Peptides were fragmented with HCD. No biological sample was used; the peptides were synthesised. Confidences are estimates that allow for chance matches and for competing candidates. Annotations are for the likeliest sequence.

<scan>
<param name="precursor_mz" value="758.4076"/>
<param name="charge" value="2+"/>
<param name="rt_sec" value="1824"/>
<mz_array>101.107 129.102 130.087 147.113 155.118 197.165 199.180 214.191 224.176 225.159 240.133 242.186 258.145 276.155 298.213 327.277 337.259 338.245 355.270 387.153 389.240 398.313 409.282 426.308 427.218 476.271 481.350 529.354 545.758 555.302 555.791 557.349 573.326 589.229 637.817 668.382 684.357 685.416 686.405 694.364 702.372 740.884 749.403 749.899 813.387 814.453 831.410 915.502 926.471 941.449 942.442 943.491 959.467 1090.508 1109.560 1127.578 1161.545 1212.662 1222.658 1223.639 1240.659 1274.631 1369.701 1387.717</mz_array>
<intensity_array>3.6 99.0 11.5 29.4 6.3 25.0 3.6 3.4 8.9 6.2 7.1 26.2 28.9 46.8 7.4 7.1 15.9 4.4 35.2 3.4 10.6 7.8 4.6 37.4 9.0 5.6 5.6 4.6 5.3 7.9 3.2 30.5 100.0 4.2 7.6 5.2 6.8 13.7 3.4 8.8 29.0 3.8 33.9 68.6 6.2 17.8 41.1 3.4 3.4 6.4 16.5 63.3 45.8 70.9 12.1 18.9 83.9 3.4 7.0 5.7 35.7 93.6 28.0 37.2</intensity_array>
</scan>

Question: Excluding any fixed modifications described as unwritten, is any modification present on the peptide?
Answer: No, there is none to report.

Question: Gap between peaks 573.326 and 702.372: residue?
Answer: The distance between the peaks is 129.046, which fits the residue mass of glutamate (E), 129.043.

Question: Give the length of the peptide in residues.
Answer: It contains 13 residues.

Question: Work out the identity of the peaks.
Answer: 101.11 [a1], 129.10 [y1-H2O], 130.09 [y1-NH3], 147.11 [y1], 214.19 [a2], 224.18 [b2-H2O], 225.16 [b2-NH3], 242.19 [b2], 258.15 [y2-H2O], 276.16 [y2], 298.21 [internal-LLA], 327.28 [a3], 337.26 [b3-H2O], 338.25 [b3-NH3], 355.27 [b3], 387.15 [internal-QEE], 389.24 [y3], 398.31 [a4], 409.28 [b4-NH3], 426.31 [b4], 427.22 [internal-EPSI], 476.27 [y4], 529.35 [a5], 545.76 [y9²⁺], 557.35 [b5], 573.33 [y5], 637.82 [y11²⁺], 668.38 [b6-NH3], 684.36 [y6-H2O], 694.36 [y12²⁺], 702.37 [y6], 749.40 [parent-H2O²⁺], 749.90 [parent-NH3²⁺], 814.45 [b7], 831.41 [y7], 915.50 [a8], 926.47 [b8-NH3], 941.45 [y8-H2O], 942.44 [y8-NH3], 943.49 [b8], 959.47 [y8], 1090.51 [y9], 1109.56 [b10-H2O], 1127.58 [b10], 1161.55 [y10], 1212.66 [a11], 1222.66 [b11-H2O], 1223.64 [b11-NH3], 1240.66 [b11], 1274.63 [y11], 1369.70 [b12], 1387.72 [y12]

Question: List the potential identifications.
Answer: KLLAMQEEPSIEK, firm, 99%